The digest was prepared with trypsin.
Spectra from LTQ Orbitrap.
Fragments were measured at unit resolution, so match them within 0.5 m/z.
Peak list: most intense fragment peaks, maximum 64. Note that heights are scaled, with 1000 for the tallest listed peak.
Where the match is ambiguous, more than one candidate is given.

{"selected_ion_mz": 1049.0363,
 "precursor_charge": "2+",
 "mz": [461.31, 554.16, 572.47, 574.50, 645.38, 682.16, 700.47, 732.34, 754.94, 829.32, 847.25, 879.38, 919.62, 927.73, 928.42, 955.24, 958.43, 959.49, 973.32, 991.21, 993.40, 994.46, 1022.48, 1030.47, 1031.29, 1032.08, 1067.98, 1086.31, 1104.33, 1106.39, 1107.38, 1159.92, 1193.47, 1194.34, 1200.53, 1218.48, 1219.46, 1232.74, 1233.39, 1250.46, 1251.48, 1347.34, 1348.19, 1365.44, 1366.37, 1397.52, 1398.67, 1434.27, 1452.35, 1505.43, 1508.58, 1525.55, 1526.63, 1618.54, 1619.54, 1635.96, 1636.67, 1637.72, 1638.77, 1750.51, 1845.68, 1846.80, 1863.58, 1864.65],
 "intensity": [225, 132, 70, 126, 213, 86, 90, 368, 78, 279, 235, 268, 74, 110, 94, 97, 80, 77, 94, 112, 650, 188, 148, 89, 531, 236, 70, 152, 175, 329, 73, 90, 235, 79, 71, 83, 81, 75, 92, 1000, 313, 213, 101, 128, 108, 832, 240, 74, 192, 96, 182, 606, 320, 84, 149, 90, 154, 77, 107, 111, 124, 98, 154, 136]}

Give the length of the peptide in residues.
19 residues long.

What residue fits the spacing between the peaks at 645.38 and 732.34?
It works out to 86.96, which fits serine (S) (residue mass 87.03).

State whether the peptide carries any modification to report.
No, there is none to report.

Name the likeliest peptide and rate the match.
ELSEIQFGSLNFSALNLSK (very strong)

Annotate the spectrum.
y12 1250.46, y13 1397.52, y9 993.40, y14 1525.55, y7 732.34, y10 1106.39, y14 isotope 1526.63, y12 isotope 1251.48, b7-H2O 829.32, y8 879.38, y13 isotope 1398.67, b7 847.25, y11 1193.47, y4 461.31, y6 645.38, b12-H2O 1347.34, b13 1452.35, y9 isotope 994.46, y14-NH3 1508.58, b10 1104.33, b15 1636.67, b17 1863.58, b10-H2O 1086.31, b15-NH3 1619.54, b17 isotope 1864.65, b5-H2O 554.16, b12 1365.44, b17-H2O 1845.68, b9 991.21, b16 1750.51, y17++ 927.73, b12 isotope 1366.37, y15 1638.77, b12-H2O isotope 1348.19, b14-H2O 1505.43, b9-H2O 973.32, y12-NH3 1233.39, b6-H2O 682.16, b15-H2O 1618.54, b11 1218.48, y11 isotope 1194.34, b15 isotope 1637.72, b13-H2O 1434.27, y10 isotope 1107.38, b11-H2O 1200.53

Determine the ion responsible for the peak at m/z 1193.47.
The peak at m/z 1193.47 is assigned to y11, which represents the last 11 residues (SLNFSALNLSK), charge 1+.

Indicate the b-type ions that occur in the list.
b7, b9, b10, b11, b12, b13, b15, b16 and b17.

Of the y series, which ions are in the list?
y4, y6, y7, y8, y9, y10, y11, y12, y13, y14, y15 and y17.

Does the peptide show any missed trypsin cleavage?
Zero missed sites.